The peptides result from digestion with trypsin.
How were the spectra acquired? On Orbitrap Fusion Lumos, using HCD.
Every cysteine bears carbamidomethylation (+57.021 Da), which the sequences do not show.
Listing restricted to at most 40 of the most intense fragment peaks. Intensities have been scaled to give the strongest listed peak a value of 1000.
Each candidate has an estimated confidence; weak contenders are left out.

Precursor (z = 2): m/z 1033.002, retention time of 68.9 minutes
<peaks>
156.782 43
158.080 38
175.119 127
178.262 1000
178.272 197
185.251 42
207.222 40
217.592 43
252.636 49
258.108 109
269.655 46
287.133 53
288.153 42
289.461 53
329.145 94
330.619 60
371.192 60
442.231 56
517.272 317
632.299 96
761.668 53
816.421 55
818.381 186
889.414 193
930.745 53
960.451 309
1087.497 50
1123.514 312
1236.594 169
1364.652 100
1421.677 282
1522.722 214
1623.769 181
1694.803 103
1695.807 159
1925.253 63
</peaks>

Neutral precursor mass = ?
2063.989 Da [(m/z − 1.00728) × 2].

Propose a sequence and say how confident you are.
GAEIATTGQLYAAWDGGLDR (confidence 0.99)

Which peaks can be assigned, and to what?
mz,ion
175.119,y1
517.272,y5
632.299,y6
818.381,y7
889.414,y8
960.451,y9
1123.514,y10
1236.594,y11
1364.652,y12
1421.677,y13
1522.722,y14
1623.769,y15
1694.803,y16
258.108,b3
371.192,b4
442.231,b5
287.133,internal TGQ
1695.807,y16 iso1

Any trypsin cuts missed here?
Missed cleavages: none.

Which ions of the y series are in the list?
y1, y5, y6, y7, y8, y9, y10, y11, y12, y13, y14, y15 and y16.

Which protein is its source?
Brevican core protein (BCAN, A0A096NDK6, Papio anubis), residues 326 to 345.